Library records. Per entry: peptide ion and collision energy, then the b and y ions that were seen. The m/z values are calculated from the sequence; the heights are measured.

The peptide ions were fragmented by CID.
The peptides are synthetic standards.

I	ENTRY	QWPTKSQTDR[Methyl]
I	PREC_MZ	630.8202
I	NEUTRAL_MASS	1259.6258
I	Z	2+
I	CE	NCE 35
189.1346 (rel. int. 8) y1, 304.1616 (rel. int. 13) y2, 310.6536 (rel. int. 3) y5 2+, 315.1452 (rel. int. 11) b2, 364.6899 (rel. int. 2) b6 2+, 405.2092 (rel. int. 4) y3, 425.2249 (rel. int. 1) y7 2+, 473.7513 (rel. int. 48) y8 2+
513.2456 (rel. int. 2) b4, 533.2678 (rel. int. 7) y4, 536.7565 (rel. int. 7) b9 2+, 566.7909 (rel. int. 18) y9 2+, 620.2998 (rel. int. 18) y5, 641.3406 (rel. int. 1) b5, 748.3948 (rel. int. 6) y6, 849.4424 (rel. int. 3) y7
946.4952 (rel. int. 100) y8, 957.4789 (rel. int. 7) b8, 1072.5059 (rel. int. 12) b9

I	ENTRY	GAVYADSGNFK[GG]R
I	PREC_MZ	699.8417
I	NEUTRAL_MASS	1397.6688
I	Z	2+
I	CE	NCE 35
228.1343 (rel. int. 10) b3, 391.1976 (rel. int. 8) b4, 411.7145 (rel. int. 2) y6 2+, 417.2568 (rel. int. 34) y2, 462.2347 (rel. int. 21) b5, 469.2279 (rel. int. 7) y7 2+, 504.7465 (rel. int. 8) y8 2+, 564.3253 (rel. int. 22) y3
577.2617 (rel. int. 30) b6, 586.2782 (rel. int. 86) y9 2+, 635.8124 (rel. int. 41) y10 2+, 664.2937 (rel. int. 19) b7, 671.3309 (rel. int. 12) y11 2+, 678.3682 (rel. int. 22) y4, 721.3151 (rel. int. 4) b8, 735.3896 (rel. int. 51) y5
822.4217 (rel. int. 66) y6, 835.3581 (rel. int. 6) b9, 937.4486 (rel. int. 100) y7, 982.4265 (rel. int. 8) b10, 1008.4857 (rel. int. 68) y8, 1171.5491 (rel. int. 22) y9, 1224.5643 (rel. int. 15) b11, 1270.6174 (rel. int. 5) y10

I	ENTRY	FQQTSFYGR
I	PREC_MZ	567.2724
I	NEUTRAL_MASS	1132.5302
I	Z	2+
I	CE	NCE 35
232.1404 (rel. int. 7) y2, 276.1343 (rel. int. 44) b2, 395.2037 (rel. int. 13) y3, 404.1928 (rel. int. 12) b3, 429.7089 (rel. int. 3) y7 2+, 493.7382 (rel. int. 7) y8 2+, 505.2405 (rel. int. 7) b4, 542.2722 (rel. int. 16) y4
592.2725 (rel. int. 4) b5, 629.3042 (rel. int. 23) y5, 730.3519 (rel. int. 42) y6, 739.3409 (rel. int. 3) b6, 858.4105 (rel. int. 100) y7, 902.4043 (rel. int. 3) b7

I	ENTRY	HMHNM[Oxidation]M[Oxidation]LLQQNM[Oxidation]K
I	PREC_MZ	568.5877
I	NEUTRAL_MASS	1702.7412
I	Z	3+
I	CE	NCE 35
294.1482 (rel. int. 2) y2, 332.6578 (rel. int. 2) y5 2+, 389.1998 (rel. int. 12) y6 2+, 406.1656 (rel. int. 2) b3, 408.1911 (rel. int. 62) y3, 445.7419 (rel. int. 10) y7 2+, 464.1853 (rel. int. 100) b7 2+, 519.2595 (rel. int. 12) y8 2+
520.2085 (rel. int. 7) b4, 520.7274 (rel. int. 71) b8 2+, 536.2497 (rel. int. 79) y4, 584.7567 (rel. int. 31) b9 2+, 592.7772 (rel. int. 5) y9 2+, 648.7859 (rel. int. 19) b10 2+, 664.3083 (rel. int. 38) y5, 705.8074 (rel. int. 5) b11 2+
718.3282 (rel. int. 5) y11 2+, 777.3923 (rel. int. 71) y6, 779.3251 (rel. int. 12) b12 2+, 783.8484 (rel. int. 5) y12 2+, 814.2793 (rel. int. 7) b6, 890.4764 (rel. int. 21) y7, 927.3634 (rel. int. 7) b7, 1037.5118 (rel. int. 5) y8
1040.4474 (rel. int. 2) b8

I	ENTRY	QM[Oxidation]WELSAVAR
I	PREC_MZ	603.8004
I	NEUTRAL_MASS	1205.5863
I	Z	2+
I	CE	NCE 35
246.1561 (rel. int. 29) y2, 276.1013 (rel. int. 5) b2, 345.2245 (rel. int. 24) y3, 416.2616 (rel. int. 38) y4, 466.2534 (rel. int. 19) y8 2+, 503.2936 (rel. int. 100) y5, 539.7711 (rel. int. 5) y9 2+, 616.3777 (rel. int. 57) y6
745.4203 (rel. int. 33) y7, 931.4996 (rel. int. 33) y8

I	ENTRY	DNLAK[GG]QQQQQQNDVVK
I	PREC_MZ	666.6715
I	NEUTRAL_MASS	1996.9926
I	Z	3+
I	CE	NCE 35
230.0771 (rel. int. 21) b2, 230.6419 (rel. int. 2) y4 2+, 246.1812 (rel. int. 4) y2, 343.1612 (rel. int. 11) b3, 345.2496 (rel. int. 4) y3, 351.6927 (rel. int. 2) y6 2+, 392.7010 (rel. int. 1) b6 2+, 414.1983 (rel. int. 11) b4
415.7220 (rel. int. 4) y7 2+, 456.7303 (rel. int. 6) b7 2+, 460.2766 (rel. int. 5) y4, 479.7513 (rel. int. 9) y8 2+, 520.7596 (rel. int. 4) b8 2+, 543.7805 (rel. int. 12) y9 2+, 574.3195 (rel. int. 13) y5, 584.7889 (rel. int. 10) b9 2+
607.8098 (rel. int. 18) y10 2+, 648.8182 (rel. int. 26) b10 2+, 656.3362 (rel. int. 14) b5, 671.8391 (rel. int. 1) y11 2+, 702.3781 (rel. int. 18) y6, 712.8475 (rel. int. 3) b11 2+, 769.8690 (rel. int. 4) b12 2+, 784.3948 (rel. int. 30) b6
792.9081 (rel. int. 83) y12 2+, 827.3824 (rel. int. 4) b13 2+, 828.4266 (rel. int. 100) y13 2+, 830.4366 (rel. int. 16) y7, 876.9166 (rel. int. 11) b14 2+, 884.9686 (rel. int. 35) y14 2+, 912.4534 (rel. int. 8) b7, 926.4508 (rel. int. 10) b15 2+
941.9901 (rel. int. 5) y15 2+, 958.4952 (rel. int. 11) y8, 1040.5120 (rel. int. 4) b8, 1086.5538 (rel. int. 4) y9, 1168.5706 (rel. int. 2) b9

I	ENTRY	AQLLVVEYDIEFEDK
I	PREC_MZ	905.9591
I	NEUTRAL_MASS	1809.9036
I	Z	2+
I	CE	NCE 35
262.1397 (rel. int. 2) y2, 313.1870 (rel. int. 12) b3, 391.1823 (rel. int. 6) y3, 426.2711 (rel. int. 13) b4, 525.3395 (rel. int. 28) b5, 538.2507 (rel. int. 28) y4, 624.4079 (rel. int. 18) b6, 643.7930 (rel. int. 2) y10 2+
667.2933 (rel. int. 22) y5, 753.4505 (rel. int. 22) b7, 780.3774 (rel. int. 10) y6, 806.4113 (rel. int. 5) y13 2+, 870.4406 (rel. int. 2) y14 2+, 895.4044 (rel. int. 22) y7, 916.5139 (rel. int. 6) b8, 1031.5408 (rel. int. 9) b9
1058.4677 (rel. int. 50) y8, 1144.6249 (rel. int. 13) b10, 1187.5103 (rel. int. 62) y9, 1273.6675 (rel. int. 20) b11, 1286.5787 (rel. int. 100) y10, 1385.6471 (rel. int. 38) y11, 1420.7358 (rel. int. 7) b12, 1498.7312 (rel. int. 14) y12
1549.7784 (rel. int. 5) b13, 1611.8152 (rel. int. 9) y13, 1664.8054 (rel. int. 2) b14

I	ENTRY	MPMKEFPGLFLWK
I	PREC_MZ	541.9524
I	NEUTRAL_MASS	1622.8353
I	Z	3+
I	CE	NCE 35
297.1759 (rel. int. 1) y4 2+, 333.1921 (rel. int. 2) y2, 382.6771 (rel. int. 3) b6 2+, 431.2035 (rel. int. 20) b7 2+, 446.2762 (rel. int. 4) y3, 504.2893 (rel. int. 1) y8 2+, 516.2563 (rel. int. 5) b9 2+, 589.7905 (rel. int. 2) b10 2+
593.3446 (rel. int. 10) y4, 632.8581 (rel. int. 7) y10 2+, 646.3325 (rel. int. 1) b11 2+, 698.3783 (rel. int. 13) y11 2+, 706.4286 (rel. int. 3) y5, 746.9047 (rel. int. 100) y12 2+, 763.4501 (rel. int. 6) y6, 764.3470 (rel. int. 9) b6
860.5029 (rel. int. 5) y7, 861.3997 (rel. int. 2) b7

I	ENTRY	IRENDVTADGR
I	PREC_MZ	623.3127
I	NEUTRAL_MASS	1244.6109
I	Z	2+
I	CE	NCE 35
232.1404 (rel. int. 57) y2, 270.1924 (rel. int. 3) b2, 347.1674 (rel. int. 2) y3, 399.2350 (rel. int. 2) b3, 418.2045 (rel. int. 2) y4, 513.2780 (rel. int. 2) b4, 519.2521 (rel. int. 4) y5, 618.3206 (rel. int. 25) y6
628.3049 (rel. int. 13) b5, 727.3734 (rel. int. 5) b6, 733.3475 (rel. int. 3) y7, 828.4210 (rel. int. 2) b7, 847.3904 (rel. int. 3) y8, 899.4581 (rel. int. 3) b8, 976.4330 (rel. int. 7) y9, 1014.4850 (rel. int. 100) b9
1071.5065 (rel. int. 2) b10

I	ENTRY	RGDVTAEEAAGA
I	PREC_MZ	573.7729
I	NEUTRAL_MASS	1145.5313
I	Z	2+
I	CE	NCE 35
218.1135 (rel. int. 4) y3, 289.1506 (rel. int. 3) y4, 418.1932 (rel. int. 4) y5, 428.2252 (rel. int. 4) b4, 429.7012 (rel. int. 4) b8 2+, 465.2198 (rel. int. 56) b9 2+, 500.7383 (rel. int. 99) b10 2+, 529.2729 (rel. int. 100) b5
547.2358 (rel. int. 6) y6, 600.3100 (rel. int. 4) b6, 719.3206 (rel. int. 3) y8, 729.3526 (rel. int. 7) b7, 858.3952 (rel. int. 8) b8, 929.4323 (rel. int. 20) b9, 1000.4694 (rel. int. 17) b10

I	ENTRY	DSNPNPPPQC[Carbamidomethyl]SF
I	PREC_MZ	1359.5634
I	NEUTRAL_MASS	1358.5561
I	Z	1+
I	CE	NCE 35
638.2603 (rel. int. 6) y5, 735.3130 (rel. int. 13) y6, 832.3658 (rel. int. 100) y7, 946.4088 (rel. int. 1) y8, 947.4218 (rel. int. 4) b9, 1043.4615 (rel. int. 12) y9, 1107.4524 (rel. int. 2) b10, 1157.5044 (rel. int. 2) y10
1194.4844 (rel. int. 2) b11